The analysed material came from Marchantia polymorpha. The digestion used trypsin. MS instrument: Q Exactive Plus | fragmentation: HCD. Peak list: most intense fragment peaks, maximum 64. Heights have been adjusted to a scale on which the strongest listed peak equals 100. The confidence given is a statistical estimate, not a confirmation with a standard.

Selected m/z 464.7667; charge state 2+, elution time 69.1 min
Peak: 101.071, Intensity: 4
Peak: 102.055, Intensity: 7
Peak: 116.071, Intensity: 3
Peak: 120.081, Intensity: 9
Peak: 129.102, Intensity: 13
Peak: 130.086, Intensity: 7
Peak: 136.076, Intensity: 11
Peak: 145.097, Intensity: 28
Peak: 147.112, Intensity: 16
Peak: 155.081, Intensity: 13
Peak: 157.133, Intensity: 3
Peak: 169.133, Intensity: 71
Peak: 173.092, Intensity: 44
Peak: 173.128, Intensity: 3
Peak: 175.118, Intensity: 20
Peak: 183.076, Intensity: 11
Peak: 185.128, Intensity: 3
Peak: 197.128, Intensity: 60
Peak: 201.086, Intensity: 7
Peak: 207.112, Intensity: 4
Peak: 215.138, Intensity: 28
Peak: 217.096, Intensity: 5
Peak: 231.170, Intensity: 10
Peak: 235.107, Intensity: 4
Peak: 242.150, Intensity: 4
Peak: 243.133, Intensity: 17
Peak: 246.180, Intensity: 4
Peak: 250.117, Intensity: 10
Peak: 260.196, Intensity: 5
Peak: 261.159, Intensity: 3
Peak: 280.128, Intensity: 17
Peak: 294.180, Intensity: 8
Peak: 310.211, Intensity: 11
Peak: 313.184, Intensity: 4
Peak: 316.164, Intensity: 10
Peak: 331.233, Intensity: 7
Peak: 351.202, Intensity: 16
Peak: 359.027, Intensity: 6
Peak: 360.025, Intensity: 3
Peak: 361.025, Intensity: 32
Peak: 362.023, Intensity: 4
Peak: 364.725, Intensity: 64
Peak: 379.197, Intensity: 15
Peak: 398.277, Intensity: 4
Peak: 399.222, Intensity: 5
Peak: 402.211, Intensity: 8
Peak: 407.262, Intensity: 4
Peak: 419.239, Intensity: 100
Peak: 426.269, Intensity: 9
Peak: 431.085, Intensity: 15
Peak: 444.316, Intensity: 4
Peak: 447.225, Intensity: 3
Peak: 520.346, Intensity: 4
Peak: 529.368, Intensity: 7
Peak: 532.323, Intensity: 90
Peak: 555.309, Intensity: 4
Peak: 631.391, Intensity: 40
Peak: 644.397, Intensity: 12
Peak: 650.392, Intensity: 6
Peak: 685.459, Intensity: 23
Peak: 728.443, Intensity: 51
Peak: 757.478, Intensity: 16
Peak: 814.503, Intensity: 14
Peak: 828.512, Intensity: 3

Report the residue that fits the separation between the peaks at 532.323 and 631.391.
The spacing comes out at 99.068. That corresponds to valine (V), residue mass 99.068.

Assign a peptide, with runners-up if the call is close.
EAPVLPFR (confident)

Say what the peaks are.
102.055 (a_1), 120.081 (imm(F)), 169.133 (int PV-CO), 173.092 (a_2), 175.118 (y_1), 183.076 (b_2-H2O), 197.128 (int PV), 201.086 (b_2), 280.128 (b_3-H2O), 310.211 (int PVL), 364.725 (y_6++), 379.197 (b_4-H2O), 402.211 (y_3-NH3), 407.262 (int PVLP), 419.239 (y_3), 532.323 (y_4), 631.391 (y_5), 728.443 (y_6)

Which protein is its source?
2-C-methyl-D-erythritol 2,4-cyclodiphosphate synthase (AXG93_4019s1140, A0A176WMG4), residues 92 to 99.

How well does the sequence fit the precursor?
The calculated value is m/z 464.7662, and the resulting error is +1.1 ppm.

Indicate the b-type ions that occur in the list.
b2.